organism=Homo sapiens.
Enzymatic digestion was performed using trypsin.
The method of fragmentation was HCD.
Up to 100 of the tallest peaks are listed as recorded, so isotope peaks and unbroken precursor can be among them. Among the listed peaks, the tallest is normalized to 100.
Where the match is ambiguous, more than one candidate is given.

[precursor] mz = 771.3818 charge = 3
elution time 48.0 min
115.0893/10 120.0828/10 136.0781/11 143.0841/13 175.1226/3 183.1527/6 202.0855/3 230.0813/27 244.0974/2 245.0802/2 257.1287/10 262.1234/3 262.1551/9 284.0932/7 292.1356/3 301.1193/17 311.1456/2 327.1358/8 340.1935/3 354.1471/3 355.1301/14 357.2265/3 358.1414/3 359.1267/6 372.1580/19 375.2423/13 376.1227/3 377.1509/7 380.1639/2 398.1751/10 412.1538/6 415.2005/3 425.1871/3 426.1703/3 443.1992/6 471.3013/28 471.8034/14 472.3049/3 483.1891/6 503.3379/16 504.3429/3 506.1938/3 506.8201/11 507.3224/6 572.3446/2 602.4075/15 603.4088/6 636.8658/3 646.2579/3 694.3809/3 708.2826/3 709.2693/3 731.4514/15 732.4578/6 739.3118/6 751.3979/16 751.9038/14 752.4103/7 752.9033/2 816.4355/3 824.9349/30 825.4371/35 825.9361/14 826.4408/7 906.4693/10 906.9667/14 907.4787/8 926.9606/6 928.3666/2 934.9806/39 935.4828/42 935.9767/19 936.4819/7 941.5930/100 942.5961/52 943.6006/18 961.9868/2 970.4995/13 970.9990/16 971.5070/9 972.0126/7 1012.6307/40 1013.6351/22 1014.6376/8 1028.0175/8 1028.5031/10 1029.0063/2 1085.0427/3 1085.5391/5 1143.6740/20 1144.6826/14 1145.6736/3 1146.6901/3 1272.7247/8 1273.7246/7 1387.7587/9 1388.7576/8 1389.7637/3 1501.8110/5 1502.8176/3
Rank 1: AANDAGYFNDEMAPIEVKTKK (90%)
Monoisotopic mass: 2311.1154 Da | Share of listed intensity explained: 23% | Bond coverage: 6 of 20 | Taxon: Homo sapiens | Observed mass: 2311.124 Da
Fragment matches: 825.4371 y14 2+, 372.1580 b4, 301.1193 internal AND, 906.9667 y15 2+, 825.9361 y14 2+ 13C, 355.1301 b4-NH3, 143.0841 b2, 136.0781 imm(Y), 120.0828 imm(F), 1028.5031 y18 2+, 115.0893 a2, 257.1287 b3, 826.4408 y14 2+ 13C2, 377.1509 internal FND, 926.9606 y16-NH3 2+, 443.1992 b5, 483.1891 b6-NH3, 1085.5391 y19 2+, 426.1703 b5-NH3, 506.1938 internal FNDE, 376.1227 internal DEM, 646.2579 b7-NH3, 354.1471 b4-H2O, 425.1871 b5-H2O, 816.4355 y14-H2O 2+, 358.1414 internal NDAG, 415.2005 a5, 244.0974 internal DAG, 1029.0063 y18 2+ 13C, 961.9868 y17-H2O 2+